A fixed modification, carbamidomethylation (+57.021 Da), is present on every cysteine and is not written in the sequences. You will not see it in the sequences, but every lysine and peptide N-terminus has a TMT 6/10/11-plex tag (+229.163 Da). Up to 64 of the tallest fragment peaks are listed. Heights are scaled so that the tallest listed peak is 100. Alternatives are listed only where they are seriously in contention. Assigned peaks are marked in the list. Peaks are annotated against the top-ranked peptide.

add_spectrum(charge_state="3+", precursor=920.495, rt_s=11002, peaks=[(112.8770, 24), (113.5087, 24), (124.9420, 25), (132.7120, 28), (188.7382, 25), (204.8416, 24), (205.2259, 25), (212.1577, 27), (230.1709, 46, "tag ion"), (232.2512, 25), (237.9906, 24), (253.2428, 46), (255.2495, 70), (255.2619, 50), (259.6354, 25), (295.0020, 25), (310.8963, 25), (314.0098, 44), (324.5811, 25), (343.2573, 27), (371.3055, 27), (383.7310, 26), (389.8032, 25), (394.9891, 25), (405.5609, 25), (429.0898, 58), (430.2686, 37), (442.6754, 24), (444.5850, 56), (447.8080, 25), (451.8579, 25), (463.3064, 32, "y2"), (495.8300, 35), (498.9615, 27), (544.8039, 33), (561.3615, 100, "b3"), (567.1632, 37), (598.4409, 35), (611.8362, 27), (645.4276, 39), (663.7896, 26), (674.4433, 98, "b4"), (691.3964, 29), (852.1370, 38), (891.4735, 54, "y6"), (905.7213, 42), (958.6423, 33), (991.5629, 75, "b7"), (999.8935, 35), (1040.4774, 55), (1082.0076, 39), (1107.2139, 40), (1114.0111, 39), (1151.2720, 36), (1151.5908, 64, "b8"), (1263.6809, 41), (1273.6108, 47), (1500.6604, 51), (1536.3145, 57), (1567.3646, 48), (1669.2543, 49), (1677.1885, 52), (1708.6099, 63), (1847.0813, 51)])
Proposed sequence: FLAITTDCLQLLSYGNQESK
Posterior probability: 90%
Chemical formula: C117[13C]8H201N27[15N]2O38S; Matched intensity: 19%; Cleavages seen: 6 of 19; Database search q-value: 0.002; Protein match: Junction plakoglobin a (A0A3Q2EG32); Species: Cyprinodon variegatus

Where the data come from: The analysed material came from Cyprinodon variegatus. The sample was digested using trypsin. Spectrometer: LTQ Orbitrap Elite.